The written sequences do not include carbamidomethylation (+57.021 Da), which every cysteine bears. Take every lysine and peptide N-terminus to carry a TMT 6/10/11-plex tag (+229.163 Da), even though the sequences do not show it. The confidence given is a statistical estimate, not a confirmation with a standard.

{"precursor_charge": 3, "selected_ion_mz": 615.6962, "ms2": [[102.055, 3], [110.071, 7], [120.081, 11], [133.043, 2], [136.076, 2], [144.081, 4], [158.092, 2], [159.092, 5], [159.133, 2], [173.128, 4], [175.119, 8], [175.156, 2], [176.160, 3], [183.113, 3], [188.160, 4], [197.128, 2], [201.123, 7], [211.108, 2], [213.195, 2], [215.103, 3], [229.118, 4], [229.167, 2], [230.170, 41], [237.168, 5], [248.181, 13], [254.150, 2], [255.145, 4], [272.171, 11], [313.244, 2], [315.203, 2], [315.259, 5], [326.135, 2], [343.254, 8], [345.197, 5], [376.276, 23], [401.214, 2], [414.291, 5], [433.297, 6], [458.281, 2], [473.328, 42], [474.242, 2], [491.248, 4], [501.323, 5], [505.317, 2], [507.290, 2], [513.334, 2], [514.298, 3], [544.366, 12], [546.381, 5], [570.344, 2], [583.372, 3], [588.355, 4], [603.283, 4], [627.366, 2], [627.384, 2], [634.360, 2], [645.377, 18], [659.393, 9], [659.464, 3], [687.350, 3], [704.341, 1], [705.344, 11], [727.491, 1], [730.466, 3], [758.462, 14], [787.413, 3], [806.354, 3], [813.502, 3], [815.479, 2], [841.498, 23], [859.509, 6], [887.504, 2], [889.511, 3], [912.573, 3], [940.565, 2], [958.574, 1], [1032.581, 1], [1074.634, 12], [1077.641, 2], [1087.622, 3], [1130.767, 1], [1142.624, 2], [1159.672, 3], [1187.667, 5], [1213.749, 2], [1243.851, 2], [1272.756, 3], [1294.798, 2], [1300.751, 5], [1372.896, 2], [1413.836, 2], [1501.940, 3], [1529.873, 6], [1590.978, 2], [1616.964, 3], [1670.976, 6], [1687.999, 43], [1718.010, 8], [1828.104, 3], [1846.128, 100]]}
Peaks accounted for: 376.28 [y1 +K], 473.33 [y2 +P], 237.17 [y2 2+], 544.37 [y3 +A], 659.39 [y4 +D], 887.50 [y6 +EV], 343.25 [b1 +I], 414.29 [b2 +A], 501.32 [b3 +S], 588.36 [b4 +S], 645.38 [b5 +G], 758.46 [b6 +L], 859.51 [b7 +T], 958.57 [b8 +V], 1087.62 [b9 +E], 570.34 [b4-H2O], 627.37 [b5-H2O], 841.50 [b7-H2O], 940.57 [b8-H2O], 315.26 [a1], 730.47 [a6], 102.06 [E immonium], 230.17 [intact tag]
Assignment: IASSGLTVEVDAPK, almost certain, 99%
Mass error: +0.4 ppm; Matched intensity: 37%; Bond coverage: 13 of 13; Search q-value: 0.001; Source protein: Keratin, type I cytoskeletal 18 (KRT18, P05783); Location: 228-241; Order not shown by the fragments: none

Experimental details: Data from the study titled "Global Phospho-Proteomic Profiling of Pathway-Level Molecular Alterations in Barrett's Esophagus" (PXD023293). Source organism: Homo sapiens. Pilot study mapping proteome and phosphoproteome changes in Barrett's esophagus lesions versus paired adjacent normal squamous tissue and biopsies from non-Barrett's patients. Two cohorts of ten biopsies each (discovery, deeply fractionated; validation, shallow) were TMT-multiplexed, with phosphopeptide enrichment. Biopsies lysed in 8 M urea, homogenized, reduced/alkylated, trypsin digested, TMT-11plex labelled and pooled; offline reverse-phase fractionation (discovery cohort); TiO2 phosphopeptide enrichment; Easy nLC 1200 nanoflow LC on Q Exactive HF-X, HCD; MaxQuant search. Sample details: material: esophageal biopsy; multiplexed: Barrett's esophagus, paired adjacent normal and non-Barrett's control biopsies. Proteolytic enzyme: trypsin. Which instrument? Q Exactive HF-X. Fragments with a clear isotope pattern were recalculated as singly charged ions.